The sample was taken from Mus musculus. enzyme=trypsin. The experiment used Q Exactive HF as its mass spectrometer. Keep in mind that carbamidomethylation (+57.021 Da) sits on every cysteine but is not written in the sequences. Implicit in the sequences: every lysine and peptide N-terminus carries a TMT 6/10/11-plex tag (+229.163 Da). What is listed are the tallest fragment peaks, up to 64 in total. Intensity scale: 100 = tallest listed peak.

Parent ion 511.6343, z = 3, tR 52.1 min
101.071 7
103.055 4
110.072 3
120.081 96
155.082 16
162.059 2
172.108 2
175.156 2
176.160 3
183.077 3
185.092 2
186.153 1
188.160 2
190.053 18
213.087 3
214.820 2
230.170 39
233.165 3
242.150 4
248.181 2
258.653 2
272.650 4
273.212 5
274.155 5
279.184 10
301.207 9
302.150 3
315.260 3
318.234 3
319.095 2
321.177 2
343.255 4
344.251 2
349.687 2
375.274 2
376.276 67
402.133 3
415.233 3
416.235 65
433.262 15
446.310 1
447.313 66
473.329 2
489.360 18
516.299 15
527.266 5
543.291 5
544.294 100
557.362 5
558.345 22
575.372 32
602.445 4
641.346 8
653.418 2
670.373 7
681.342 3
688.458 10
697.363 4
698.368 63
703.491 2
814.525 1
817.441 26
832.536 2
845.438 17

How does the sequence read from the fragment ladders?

Precursor at m/z 511.6343 and 3+, hence neutral mass 1531.881 Da.

With water plus a proton (19.018) as the starting point, the y ladder from the C-terminus reads:
y1 376.276: +357.258 = K(+229.16)
y2 447.313: +71.037 = A
y3 575.372: +128.059 = Q
y4 688.458: +113.086 = L/I
The whole peptide (MH+) lies 844.43 above the last y ion, matching a gap of unknown composition

Series: b; read from: N-terminus; start: a proton (1.007):
b1 301.207: +300.200 = A with the terminal +229.16
b2 416.235: +115.028 = D
b3 544.294: +128.059 = Q
b4 641.346: +97.052 = P
b5 698.368: +57.022 = G
b6 845.438: +147.070 = F

Matched to ADQPGFLQAK, 1531.876 Da calc. The mass differences alone cannot distinguish L from I.

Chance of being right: 0.99
Fragment matches:
- 101.071: imm. Q
- 120.081: imm. F
- 155.082: int PG
- 230.170: cleaved tag
- 242.150: int LQ
- 273.212: a1
- 301.207: b1
- 302.150: int PGF
- 376.276: y1
- 415.233: int PGFL
- 416.235: b2
- 447.313: y2
- 516.299: a3
- 527.266: b3-NH3
- 543.291: int PGFLQ
- 544.294: b3
- 557.362: y3-H2O
- 558.345: y3-NH3
- 575.372: y3
- 641.346: b4
- 670.373: a5
- 681.342: b5-NH3
- 688.458: y4
- 698.368: b5
- 817.441: a6
- 845.438: b6